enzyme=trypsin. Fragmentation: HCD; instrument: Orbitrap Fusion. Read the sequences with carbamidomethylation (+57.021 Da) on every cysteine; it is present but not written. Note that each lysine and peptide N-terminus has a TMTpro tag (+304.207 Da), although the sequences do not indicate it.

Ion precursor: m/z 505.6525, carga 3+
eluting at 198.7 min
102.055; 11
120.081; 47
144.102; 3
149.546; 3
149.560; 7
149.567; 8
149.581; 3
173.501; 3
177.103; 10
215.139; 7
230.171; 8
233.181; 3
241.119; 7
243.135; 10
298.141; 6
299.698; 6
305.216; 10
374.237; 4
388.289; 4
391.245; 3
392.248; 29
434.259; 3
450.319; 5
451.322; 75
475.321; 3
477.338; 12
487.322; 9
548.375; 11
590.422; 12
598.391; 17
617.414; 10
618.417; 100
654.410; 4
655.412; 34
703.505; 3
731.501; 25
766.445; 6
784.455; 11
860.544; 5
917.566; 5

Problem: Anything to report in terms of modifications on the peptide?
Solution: The answer is no.

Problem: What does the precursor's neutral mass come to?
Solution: Take the m/z, subtract 1.00728, multiply what remains by 3, and you get 1513.936 Da.

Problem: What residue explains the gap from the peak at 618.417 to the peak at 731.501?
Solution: With a residue mass of 113.084, leucine or isoleucine (L/I) matches the gap of 113.084.

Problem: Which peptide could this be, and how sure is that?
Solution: SIILEGFK (confidence 99%)

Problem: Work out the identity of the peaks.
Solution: {"102.055": "imm. E", "120.081": "imm. F", "215.139": "int. LE-CO", "243.135": "int. LE", "299.698": "y2^2+", "305.216": "tag ion", "392.248": "b1", "451.322": "y1", "477.338": "a2", "487.322": "b2-H2O", "590.422": "a3", "598.391": "y2", "618.417": "b3", "655.412": "y3", "703.505": "a4", "731.501": "b4", "766.445": "y4-H2O", "784.455": "y4", "860.544": "b5", "917.566": "b6"}

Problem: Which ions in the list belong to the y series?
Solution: y1, y2, y3 and y4.

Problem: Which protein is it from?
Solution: Structural maintenance of chromosomes protein 2 (Smc2, Q8CG48), residues 5 to 12.